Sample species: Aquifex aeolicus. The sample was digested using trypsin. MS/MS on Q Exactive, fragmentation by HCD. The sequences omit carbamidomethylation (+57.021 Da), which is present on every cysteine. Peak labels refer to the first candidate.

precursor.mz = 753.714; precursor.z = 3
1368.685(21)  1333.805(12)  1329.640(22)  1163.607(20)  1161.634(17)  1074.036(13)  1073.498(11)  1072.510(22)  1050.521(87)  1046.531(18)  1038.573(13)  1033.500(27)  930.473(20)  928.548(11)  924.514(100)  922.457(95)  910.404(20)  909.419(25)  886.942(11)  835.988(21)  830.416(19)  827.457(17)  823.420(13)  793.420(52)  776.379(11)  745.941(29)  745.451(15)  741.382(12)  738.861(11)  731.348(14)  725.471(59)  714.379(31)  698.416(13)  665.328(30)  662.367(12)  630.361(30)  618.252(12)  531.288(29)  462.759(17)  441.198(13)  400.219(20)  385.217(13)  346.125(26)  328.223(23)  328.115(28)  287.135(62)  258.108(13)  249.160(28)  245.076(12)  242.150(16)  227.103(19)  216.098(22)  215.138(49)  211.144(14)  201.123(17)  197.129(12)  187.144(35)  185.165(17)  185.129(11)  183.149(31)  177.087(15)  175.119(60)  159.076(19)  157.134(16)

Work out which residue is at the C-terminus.
Residue: lysine (K).

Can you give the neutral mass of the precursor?
Multiplying (m/z − 1.00728) by 3 gives a neutral mass of 2258.120 Da.

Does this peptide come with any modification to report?
The answer is no.

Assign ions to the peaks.
385.217 (y_3), 714.379 (y_6), 827.457 (y_7), 924.514 (y_8), 462.759 (y_8 2+), 1038.573 (y_9), 1368.685 (y_12), 741.382 (y_13 2+), 886.942 (y_15 2+), 930.473 (y_16 2+), 159.076 (b_2), 287.135 (b_3), 400.219 (b_4)

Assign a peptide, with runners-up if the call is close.
TGQLSQYLDNTNPLSELTHK (prob. 99%)

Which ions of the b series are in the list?
b2, b3 and b4.

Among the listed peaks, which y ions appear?
y3, y6, y7, y8, y9, y12, y13, y15 and y16.